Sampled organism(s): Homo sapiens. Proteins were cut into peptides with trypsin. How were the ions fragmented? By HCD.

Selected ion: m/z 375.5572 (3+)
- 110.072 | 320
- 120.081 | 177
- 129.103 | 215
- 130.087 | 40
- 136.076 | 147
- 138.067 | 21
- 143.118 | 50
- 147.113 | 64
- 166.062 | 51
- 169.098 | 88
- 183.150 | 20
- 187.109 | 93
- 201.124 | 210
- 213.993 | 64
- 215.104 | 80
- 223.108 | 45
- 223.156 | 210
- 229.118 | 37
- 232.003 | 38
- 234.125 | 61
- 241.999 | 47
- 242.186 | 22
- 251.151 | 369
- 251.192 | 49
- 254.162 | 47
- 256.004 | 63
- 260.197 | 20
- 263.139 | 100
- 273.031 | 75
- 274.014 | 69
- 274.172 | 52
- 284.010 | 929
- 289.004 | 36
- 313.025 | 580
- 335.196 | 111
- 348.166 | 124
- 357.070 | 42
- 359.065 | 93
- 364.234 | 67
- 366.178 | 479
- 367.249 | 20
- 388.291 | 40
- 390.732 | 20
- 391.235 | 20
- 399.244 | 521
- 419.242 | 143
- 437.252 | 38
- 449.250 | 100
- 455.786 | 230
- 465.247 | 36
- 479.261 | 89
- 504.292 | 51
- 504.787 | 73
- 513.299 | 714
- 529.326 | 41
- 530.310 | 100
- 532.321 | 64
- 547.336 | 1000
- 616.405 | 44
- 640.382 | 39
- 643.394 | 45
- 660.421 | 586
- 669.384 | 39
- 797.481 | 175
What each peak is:
147.113 y1
547.336 y4
274.172 y4^2
660.421 y5
797.481 y6
399.244 y6^2
455.786 y7^2
513.299 y8^2
215.104 b2
465.247 b4
129.103 y1-H2O
130.087 y1-NH3
529.326 y4-H2O
530.310 y4-NH3
643.394 y5-NH3
390.732 y6-NH3^2
504.292 y8-H2O^2
504.787 y8-NH3^2
187.109 a2
437.252 a4
201.124 int DL-CO
223.156 int LH-CO
229.118 int DL
251.151 int LH
254.162 int PR
364.234 int LHL
366.178 int DLH
367.249 int LPR
479.261 int DLHL
110.072 imm(H)
120.081 imm(F)
391.235 y6-NH3^2 isotope
Sequence: VDLHLPRFK (99%)
Molecular formula: C53H85N15O12
Theoretical neutral mass: 1123.6502 Da
Explained intensity: 65%
Order taken from the database: P6-F8